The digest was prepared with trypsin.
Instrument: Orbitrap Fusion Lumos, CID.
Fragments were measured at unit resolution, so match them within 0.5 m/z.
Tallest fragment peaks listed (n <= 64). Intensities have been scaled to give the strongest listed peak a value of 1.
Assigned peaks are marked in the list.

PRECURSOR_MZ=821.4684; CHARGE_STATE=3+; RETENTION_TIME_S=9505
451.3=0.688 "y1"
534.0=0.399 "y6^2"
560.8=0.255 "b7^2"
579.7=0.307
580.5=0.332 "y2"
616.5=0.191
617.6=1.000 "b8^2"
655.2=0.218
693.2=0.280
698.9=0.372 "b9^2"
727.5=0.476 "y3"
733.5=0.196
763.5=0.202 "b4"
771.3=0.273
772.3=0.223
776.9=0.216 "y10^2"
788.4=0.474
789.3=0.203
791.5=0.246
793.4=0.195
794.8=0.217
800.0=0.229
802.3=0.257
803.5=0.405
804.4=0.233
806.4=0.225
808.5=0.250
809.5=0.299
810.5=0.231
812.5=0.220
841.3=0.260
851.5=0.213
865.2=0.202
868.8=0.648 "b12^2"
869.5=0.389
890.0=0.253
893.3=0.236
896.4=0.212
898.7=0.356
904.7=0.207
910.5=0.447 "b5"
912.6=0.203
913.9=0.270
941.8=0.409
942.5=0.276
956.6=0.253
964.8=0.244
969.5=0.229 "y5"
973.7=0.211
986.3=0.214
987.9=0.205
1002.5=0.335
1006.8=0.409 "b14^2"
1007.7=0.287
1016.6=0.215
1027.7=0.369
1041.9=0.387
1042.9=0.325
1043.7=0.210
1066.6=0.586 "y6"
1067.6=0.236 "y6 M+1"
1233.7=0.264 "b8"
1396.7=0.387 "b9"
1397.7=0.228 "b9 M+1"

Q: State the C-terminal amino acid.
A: Lysine, written K.

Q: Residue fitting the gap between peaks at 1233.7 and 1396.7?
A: gap=163.0; residue=tyrosine (Y); residue mass=163.1

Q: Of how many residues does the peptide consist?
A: 15 residues.

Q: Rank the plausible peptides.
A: (tmtpro)-EMVVFPLLYPEIFEK(tmtpro) (prob. 99%)

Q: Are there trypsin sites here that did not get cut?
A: Zero.